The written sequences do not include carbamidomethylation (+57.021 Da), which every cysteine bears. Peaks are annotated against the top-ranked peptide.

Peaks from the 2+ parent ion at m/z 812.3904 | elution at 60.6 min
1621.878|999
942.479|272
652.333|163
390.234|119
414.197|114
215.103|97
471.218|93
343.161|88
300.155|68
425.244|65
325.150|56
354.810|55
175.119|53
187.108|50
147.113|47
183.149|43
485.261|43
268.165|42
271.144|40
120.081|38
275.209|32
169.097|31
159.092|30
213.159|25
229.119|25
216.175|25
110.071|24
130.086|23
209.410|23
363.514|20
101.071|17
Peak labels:
- 147.113: y1 +K
- 390.234: y4 +SGV
- 652.333: y6 +FD
- 215.103: b2 +[Formyl]-SV
- 343.161: b3 +Q
- 414.197: b4 +A
- 471.218: b5 +G
- 130.086: y1-NH3
- 325.150: b3-H2O
- 187.108: a2
- 300.155: GEL internal
- 101.071: imm Q
- 120.081: imm F
Peptide call: [Formyl]-SVQAGELVCFDSGVK
P(correct): 80%
Other candidates: something else (confidence 20%)

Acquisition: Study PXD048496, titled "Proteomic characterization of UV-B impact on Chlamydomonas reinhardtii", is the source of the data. The sample derives from Chlamydomonas reinhardtii. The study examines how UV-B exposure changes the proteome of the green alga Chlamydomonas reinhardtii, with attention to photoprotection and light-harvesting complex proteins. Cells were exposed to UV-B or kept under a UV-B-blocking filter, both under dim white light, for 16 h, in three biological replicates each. Sample conditions: material: cells, membrane-enriched pellet; treatment: UV-B; time: 16 h; medium: High Salt Medium. Proteolytic enzyme: trypsin. Spectra from Q Exactive HF.